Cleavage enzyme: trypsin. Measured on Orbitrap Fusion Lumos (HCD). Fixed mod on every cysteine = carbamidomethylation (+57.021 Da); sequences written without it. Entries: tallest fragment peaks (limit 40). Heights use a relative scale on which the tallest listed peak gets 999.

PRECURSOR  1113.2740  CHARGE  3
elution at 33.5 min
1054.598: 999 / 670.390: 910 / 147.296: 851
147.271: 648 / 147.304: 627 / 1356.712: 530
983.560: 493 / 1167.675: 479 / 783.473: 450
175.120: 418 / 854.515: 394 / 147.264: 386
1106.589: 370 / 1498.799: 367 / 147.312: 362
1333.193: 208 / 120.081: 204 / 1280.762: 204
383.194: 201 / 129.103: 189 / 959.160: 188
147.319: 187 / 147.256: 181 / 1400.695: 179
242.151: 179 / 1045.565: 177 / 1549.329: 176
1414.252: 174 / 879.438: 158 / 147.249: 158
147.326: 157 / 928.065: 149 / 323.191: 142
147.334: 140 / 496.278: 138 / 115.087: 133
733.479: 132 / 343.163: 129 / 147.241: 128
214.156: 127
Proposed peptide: QLTGLLWNLSSTDELKEELIAEALPVLADR 0.90
Modifications: none; Formula: C149H245N37O49; Calculated mass: 3336.7817 Da; Error: +5.5 ppm; Cleavages seen: 11 of 29; Measured neutral mass: 3336.800 Da; Order not shown by the fragments: Q1-L2, T3-L6, W7-S10, S11-E18, P25-D29
Fragment matches: 175.12 is y1+ | 670.39 is y6+ | 783.47 is y7+ | 854.52 is y8+ | 983.56 is y9+ | 1054.60 is y10+ | 1167.68 is y11+ | 1280.76 is y12+ | 1106.59 is y20++ | 1356.71 is y24++ | 242.15 is b2+ | 383.19 is b4-NH3+ | 496.28 is b5-NH3+ | 214.16 is a2+